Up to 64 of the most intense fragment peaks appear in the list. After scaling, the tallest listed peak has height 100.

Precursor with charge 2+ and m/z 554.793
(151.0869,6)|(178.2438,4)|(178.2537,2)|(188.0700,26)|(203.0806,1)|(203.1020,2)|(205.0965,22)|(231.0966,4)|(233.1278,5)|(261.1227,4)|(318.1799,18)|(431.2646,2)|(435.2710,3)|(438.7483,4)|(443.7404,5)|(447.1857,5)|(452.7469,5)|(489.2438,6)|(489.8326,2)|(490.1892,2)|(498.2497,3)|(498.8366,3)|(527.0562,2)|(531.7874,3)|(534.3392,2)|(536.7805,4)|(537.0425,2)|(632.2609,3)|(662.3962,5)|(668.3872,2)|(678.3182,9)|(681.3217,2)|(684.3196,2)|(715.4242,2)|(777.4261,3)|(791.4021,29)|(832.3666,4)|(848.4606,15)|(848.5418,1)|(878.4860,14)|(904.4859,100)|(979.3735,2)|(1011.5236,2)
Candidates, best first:
  TEYRGALLW: confident, 99%
Elemental formula: C52H77N13O14; Neutral mass: 1107.571 Da; Residues the ladder does not order: T1-E2, R4-A6
Labelled peaks: y(1) (205.10) | y(2) (318.18) | y(3) (431.26) | y(6) (715.42) | y(7) (878.49) | b(2) (231.10) | b(6) (678.32) | b(7) (791.40) | b(8) (904.49) | b(8)++ (452.75) | b(8)-H2O++ (443.74) | a(2) (203.10)

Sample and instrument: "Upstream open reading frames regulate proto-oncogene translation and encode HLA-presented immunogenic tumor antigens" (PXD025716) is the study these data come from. Source organism: Homo sapiens. HLA class I immunoaffinity purification with pan-HLA antibody W6/32 from CD34-enriched progenitor cells; peptides separated on 25 cm PepMap nano-LC column, 90 min gradient, Orbitrap Fusion Lumos, data-dependent top-speed CID, m/z 400–650. Experimental condition: material: CD34-enriched hematopoietic progenitor cells from mobilized blood; clinical group: benign (no hematological malignancy); extract: HLA class I peptides (W6/32 immunoaffinity); method: nano-LC-MS/MS, Orbitrap Fusion Lumos, CID, positive. The analysis was done without digesting the sample with a protease. Fragmented by CID.